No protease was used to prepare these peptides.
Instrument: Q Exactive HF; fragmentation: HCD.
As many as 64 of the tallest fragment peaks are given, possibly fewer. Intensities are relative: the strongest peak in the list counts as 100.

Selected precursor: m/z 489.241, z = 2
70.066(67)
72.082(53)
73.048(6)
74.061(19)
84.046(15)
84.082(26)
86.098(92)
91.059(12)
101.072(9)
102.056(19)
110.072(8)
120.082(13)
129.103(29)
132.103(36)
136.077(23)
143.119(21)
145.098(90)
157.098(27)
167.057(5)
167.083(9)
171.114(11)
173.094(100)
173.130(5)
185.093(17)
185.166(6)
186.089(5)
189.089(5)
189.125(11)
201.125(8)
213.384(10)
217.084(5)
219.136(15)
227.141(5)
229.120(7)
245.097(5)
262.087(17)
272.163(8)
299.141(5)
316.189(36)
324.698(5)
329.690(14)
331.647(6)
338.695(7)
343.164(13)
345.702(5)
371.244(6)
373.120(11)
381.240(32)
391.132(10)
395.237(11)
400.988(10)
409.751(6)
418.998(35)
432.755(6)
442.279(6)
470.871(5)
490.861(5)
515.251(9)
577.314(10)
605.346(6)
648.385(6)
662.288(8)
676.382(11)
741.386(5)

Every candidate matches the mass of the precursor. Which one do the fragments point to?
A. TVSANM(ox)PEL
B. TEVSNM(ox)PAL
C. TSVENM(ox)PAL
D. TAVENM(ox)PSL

D; TAVENM(ox)PSL. Matched b and y ions per candidate: 2 for A, 1 for B, 2 for C and 7 for D.

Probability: 0.99
Peak annotations: 173.094 = b2+, 86.098 = imm(L/I), 145.098 = a2+, 70.066 = imm(P), 72.082 = imm(V), 132.103 = y1+, 316.189 = y3+, 157.098 = int. PS-CO, 143.119 = int. AV-CO, 74.061 = a1+, 102.056 = imm(E), 185.093 = int. PS, 262.087 = int. NM(ox), 219.136 = y2+, 84.046 = imm(E-H2O), 343.164 = int. VEN, 171.114 = int. AV, 373.120 = int. ENM(ox)-H2O, 391.132 = int. ENM(ox), 167.083 = int. PS-H2O, 515.251 = b5+, 272.163 = b3+, 201.125 = y2-H2O+, 662.288 = b6+, 229.120 = int. VE, 741.386 = y7-CH4SO+, 245.097 = int. M(ox)P